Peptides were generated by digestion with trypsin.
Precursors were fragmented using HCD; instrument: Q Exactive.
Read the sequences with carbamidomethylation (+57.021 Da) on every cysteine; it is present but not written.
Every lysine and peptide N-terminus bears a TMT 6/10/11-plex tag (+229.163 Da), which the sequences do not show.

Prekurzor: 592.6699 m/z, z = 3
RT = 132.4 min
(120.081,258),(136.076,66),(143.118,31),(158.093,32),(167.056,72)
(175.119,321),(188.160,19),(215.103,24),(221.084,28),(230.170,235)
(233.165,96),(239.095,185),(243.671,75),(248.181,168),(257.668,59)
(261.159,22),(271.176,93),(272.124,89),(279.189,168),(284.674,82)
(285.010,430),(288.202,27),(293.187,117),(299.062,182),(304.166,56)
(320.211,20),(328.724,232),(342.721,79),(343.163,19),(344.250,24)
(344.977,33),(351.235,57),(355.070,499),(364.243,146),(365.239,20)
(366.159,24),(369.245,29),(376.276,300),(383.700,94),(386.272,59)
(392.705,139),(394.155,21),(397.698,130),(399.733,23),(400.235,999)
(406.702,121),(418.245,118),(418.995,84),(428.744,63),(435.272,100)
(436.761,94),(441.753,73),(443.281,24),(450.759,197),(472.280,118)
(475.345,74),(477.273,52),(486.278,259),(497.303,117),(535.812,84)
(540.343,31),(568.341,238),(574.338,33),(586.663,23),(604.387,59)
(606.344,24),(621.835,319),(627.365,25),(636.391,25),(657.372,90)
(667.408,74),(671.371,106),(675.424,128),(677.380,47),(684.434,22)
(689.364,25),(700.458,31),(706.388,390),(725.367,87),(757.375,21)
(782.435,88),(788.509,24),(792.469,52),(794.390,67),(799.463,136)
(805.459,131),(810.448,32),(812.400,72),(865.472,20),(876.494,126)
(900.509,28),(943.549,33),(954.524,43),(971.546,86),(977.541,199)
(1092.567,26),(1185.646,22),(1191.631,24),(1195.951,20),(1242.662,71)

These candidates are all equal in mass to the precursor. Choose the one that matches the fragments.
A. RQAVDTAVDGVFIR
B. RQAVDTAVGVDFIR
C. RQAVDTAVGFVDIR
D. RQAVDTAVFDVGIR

The peptide is RQAVDTAVDGVFIR (A). b and y ions matched to peaks: 25 for A, 22 for B, 20 for C and 20 for D.

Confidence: firm, 99%
Peak annotations:
175.119: y1
288.202: y2
435.272: y3
706.388: y6
805.459: y7
876.494: y8
977.541: y9
1092.567: y10
1191.631: y11
386.272: b1
257.668: b2 2+
293.187: b3 2+
684.434: b4
342.721: b4 2+
799.463: b5
400.235: b5 2+
900.509: b6
450.759: b6 2+
971.546: b7
486.278: b7 2+
535.812: b8 2+
1185.646: b9
1242.662: b10
621.835: b10 2+
671.371: b11 2+
158.093: y1-NH3
271.176: y2-NH3
418.245: y3-NH3
574.338: y5-NH3
689.364: y6-NH3
497.303: b2-NH3
568.341: b3-NH3
284.674: b3-NH3 2+
667.408: b4-NH3
782.435: b5-NH3
441.753: b6-H2O 2+
954.524: b7-NH3
477.273: b7-H2O 2+
943.549: a7
586.663: prec-H2O 3+
215.103: int. VD
233.165: int. FI-CO
261.159: int. FI
272.124: int. VDG
304.166: int. GVF
343.163: int. AVDG
120.081: imm. F
230.170: tag ion